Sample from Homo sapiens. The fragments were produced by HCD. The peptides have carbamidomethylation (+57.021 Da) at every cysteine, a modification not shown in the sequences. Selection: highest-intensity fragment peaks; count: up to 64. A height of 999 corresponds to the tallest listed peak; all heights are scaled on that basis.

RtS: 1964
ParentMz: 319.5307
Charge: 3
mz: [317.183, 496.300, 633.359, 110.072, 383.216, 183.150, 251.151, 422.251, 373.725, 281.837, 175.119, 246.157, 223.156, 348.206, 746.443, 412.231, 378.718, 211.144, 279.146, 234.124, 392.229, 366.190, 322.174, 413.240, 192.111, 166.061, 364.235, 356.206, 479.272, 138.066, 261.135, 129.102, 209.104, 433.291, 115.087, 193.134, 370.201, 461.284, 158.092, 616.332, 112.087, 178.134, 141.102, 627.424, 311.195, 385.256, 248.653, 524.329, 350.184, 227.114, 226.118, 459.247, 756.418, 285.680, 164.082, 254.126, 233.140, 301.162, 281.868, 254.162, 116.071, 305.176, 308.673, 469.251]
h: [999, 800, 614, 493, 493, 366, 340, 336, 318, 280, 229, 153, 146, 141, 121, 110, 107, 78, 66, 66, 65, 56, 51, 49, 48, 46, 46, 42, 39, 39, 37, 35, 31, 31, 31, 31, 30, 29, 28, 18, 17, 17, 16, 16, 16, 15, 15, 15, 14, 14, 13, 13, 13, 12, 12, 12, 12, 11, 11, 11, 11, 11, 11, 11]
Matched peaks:
- 110.072: immonium H
- 112.087: immonium R-NH3
- 158.092: y(1)-NH3
- 175.119: y(1)
- 183.150: a(2)
- 192.111: y(3)^2
- 193.134: b(2)-H2O
- 209.104: int HA
- 211.144: b(2)
- 223.156: int LH-CO
- 246.157: y(2)
- 248.653: y(4)^2
- 251.151: int LH
- 281.837: y(7)^3
- 308.673: y(5)-NH3^2
- 317.183: y(5)^2
- 348.206: int PLH
- 364.235: int LHL
- 366.190: y(3)-NH3
- 373.725: y(6)^2
- 383.216: y(3)
- 422.251: y(7)^2
- 433.291: a(4)
- 459.247: int HLHA
- 461.284: b(4)
- 479.272: y(4)-NH3
- 496.300: y(4)
- 616.332: y(5)-NH3
- 633.359: y(5)
- 746.443: y(6)
Putative IDs:
  IPLHLHAR (prob. 0.99)
Modifications: none | Elemental formula: C44H73N15O9 | Bonds covered: 7 of 7 | From protein: Pseudouridylate synthase RPUSD4, mitochondrial (RPUSD4, Q96CM3) | Location: 318-325 | Taxon: Homo sapiens | Measured neutral mass: 955.570 Da | Order not shown by the fragments: none